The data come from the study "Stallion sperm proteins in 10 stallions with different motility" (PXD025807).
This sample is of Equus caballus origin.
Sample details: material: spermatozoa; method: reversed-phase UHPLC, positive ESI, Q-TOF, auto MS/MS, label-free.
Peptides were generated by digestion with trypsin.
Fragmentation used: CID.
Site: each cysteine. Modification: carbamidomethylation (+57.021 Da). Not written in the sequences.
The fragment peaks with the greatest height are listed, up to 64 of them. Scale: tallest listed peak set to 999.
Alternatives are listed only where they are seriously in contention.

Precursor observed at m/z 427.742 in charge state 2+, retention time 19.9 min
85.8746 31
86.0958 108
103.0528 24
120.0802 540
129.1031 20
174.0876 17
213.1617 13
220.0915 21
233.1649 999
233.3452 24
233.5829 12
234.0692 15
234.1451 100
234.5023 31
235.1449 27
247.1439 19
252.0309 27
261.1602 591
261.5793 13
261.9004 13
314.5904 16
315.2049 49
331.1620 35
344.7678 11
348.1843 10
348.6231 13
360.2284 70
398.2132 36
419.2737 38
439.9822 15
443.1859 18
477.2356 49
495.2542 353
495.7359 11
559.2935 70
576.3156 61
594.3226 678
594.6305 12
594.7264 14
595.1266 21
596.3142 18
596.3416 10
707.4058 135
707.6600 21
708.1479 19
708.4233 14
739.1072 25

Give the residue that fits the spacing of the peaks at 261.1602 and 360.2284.
The gap is 99.0682, which matches valine (V), residue mass 99.0684.

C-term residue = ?
K = lysine.

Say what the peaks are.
{"y2": 234.1451, "y3": 348.1843, "y4": 495.2542, "y5": 594.3226, "y6": 707.4058, "b2": 261.1602, "b3": 360.2284, "y1-H2O": 129.1031, "y3-NH3": 331.1620, "y5-H2O": 576.3156, "a2": 233.1649, "internal VF": 247.1439, "Imm-L/I": 86.0958, "Imm-F": 120.0802}

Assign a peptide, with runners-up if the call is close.
  FLVFNSK	very high, 99%

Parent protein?
glycerol kinase (GK, A0A3Q2HY01), residues 25 to 31 (shared; other genes: 1).

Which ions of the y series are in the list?
y2, y3, y4, y5 and y6.